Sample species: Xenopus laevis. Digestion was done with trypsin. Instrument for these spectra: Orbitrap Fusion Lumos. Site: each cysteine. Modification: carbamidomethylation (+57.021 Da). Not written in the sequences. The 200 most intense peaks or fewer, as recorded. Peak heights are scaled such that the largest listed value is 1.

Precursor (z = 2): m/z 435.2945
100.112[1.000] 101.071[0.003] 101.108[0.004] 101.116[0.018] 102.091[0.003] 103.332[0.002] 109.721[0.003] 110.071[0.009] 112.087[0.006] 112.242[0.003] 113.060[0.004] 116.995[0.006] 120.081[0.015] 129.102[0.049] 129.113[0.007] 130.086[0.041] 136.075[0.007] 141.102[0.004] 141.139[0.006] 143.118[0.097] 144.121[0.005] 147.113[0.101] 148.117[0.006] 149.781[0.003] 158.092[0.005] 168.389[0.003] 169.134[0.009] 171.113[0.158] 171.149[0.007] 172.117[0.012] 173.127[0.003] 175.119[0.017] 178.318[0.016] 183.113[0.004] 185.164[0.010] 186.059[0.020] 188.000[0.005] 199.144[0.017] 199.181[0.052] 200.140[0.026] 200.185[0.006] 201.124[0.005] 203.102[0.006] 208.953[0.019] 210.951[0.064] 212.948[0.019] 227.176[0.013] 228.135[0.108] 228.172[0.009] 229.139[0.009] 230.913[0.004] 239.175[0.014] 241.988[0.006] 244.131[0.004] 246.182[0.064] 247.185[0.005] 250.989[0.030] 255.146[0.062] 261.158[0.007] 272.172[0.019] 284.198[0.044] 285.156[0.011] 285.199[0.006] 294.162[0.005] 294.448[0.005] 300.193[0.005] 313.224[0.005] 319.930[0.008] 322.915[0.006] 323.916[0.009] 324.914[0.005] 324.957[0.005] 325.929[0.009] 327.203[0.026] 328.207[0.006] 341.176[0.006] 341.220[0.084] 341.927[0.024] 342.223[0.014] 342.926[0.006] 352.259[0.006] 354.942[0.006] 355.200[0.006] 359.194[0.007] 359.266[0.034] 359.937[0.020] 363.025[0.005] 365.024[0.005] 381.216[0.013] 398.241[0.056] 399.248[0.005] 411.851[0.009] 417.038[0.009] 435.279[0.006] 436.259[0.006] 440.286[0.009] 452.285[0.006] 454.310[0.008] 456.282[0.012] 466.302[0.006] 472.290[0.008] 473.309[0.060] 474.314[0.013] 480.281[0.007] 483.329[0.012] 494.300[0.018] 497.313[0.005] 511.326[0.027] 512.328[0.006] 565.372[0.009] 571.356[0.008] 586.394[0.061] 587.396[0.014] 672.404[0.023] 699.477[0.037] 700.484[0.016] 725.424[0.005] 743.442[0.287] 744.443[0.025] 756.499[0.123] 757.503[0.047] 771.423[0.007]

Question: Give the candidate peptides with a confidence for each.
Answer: LGLINLVK
P(correct): 99%

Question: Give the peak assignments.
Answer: y1+ at 147.113, y2+ at 246.182, y3+ at 359.266, y4+ at 473.309, y5+ at 586.394, y6+ at 699.477, y7+ at 756.499, b2+ at 171.113, b3+ at 284.198, b5+ at 511.326, y1-H2O+ at 129.102, y1-NH3+ at 130.086, y2-H2O+ at 228.172, y4-NH3+ at 456.282, b5-NH3+ at 494.300, a2+ at 143.118, a5+ at 483.329, internal-NLV at 327.203, internal-LIN at 341.220, internal-GLIN at 398.241, internal-INLV at 440.286, imm. K at 101.108, a2+ iso1 at 144.121, y1+ iso1 at 148.117, b2+ iso1 at 172.117, y2+ iso1 at 247.185, b3+ iso1 at 285.199, internal-NLV iso1 at 328.207, internal-LIN iso1 at 342.223, internal-GLIN iso1 at 399.248, y4+ iso1 at 474.314, b5+ iso1 at 512.328, y5+ iso1 at 587.396, y6+ iso1 at 700.484, y7+ iso1 at 757.503

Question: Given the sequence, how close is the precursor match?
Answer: Calculation gives m/z 435.2946, hence an error of -0.2 ppm.

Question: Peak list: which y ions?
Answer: y1, y2, y3, y4, y5, y6 and y7.